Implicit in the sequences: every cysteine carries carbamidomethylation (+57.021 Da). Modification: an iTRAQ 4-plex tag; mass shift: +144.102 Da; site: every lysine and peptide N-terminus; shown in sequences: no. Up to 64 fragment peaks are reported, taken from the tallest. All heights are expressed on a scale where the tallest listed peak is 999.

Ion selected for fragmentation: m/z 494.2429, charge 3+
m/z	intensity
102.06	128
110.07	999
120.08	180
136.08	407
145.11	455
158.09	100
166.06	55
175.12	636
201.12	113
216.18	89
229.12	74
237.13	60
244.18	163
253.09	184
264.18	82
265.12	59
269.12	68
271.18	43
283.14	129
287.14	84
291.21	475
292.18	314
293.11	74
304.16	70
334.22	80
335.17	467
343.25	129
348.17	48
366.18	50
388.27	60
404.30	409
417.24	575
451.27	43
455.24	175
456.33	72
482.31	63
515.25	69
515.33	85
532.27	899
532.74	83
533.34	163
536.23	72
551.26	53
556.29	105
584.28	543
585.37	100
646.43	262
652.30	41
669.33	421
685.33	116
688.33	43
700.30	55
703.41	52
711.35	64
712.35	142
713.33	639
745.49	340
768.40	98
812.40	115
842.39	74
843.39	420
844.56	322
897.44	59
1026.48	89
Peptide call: FYEEVHDLER
Reliability: 99%
Not ruled out: none in contention
Modifications: only the fixed ones
Calculated monoisotopic mass: 1479.7116 Da
Precursor error: -3.2 ppm
Explained intensity: 68%
Bonds covered: 9 of 9
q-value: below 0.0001
Neutral mass: 1479.707 Da
Identified fragments:
* 110.07 = H immonium
* 532.27 = y4
* 713.33 = b4
* 175.12 = y1
* 417.24 = y3
* 584.28 = b3
* 335.17 = y5++
* 145.11 = intact tag
* 669.33 = y5
* 136.08 = Y immonium
* 292.18 = b1
* 253.09 = internal-HD
* 120.08 = F immonium
* 455.24 = b2
* 102.06 = E immonium
* 685.33 = a4
* 812.40 = b5
* 201.12 = internal-EV-CO
* 556.29 = a3
* 158.09 = y1-NH3
* 768.40 = y6
* 1026.48 = y8
* 287.14 = y2-NH3
* 532.74 = b7++
* 264.18 = a1
* 229.12 = internal-EV
* 293.11 = internal-YE
* 304.16 = y2
* 515.25 = y4-NH3
* 237.13 = internal-VH
* 265.12 = internal-YE-CO
* 897.44 = y7
* 366.18 = internal-EVH
* 348.17 = internal-EVH-H2O
* 652.30 = y5-NH3

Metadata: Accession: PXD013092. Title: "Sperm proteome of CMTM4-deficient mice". Sample from Mus musculus. Recorded for this sample: material: sperm; itraq mix: Cmtm4 knockout and wild type. Proteolysis was carried out with trypsin. Instrument for these spectra: Q Exactive.